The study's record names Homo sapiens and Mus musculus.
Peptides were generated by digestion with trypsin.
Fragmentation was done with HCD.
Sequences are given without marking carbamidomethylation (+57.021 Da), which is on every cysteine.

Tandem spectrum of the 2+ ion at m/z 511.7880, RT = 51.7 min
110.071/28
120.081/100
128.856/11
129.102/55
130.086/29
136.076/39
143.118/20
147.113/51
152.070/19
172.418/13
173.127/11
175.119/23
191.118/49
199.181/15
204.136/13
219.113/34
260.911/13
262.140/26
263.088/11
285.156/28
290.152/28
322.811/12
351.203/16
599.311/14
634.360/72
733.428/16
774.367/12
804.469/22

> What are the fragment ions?
147.113 is y1 +K, 204.136 is y2 +G, 351.203 is y3 +F, 634.360 is y6 +PSV, 733.428 is y7 +V, 804.469 is y8 +A, 219.113 is b2 +FA, 290.152 is b3 +A, 129.102 is y1-H2O, 130.086 is y1-NH3, 191.118 is a2, 120.081 is immonium F

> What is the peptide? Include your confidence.
1) FAAVPSVFGK [confident]

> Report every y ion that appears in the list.
y1, y2, y3, y6, y7 and y8.

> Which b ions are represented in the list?
b2 and b3.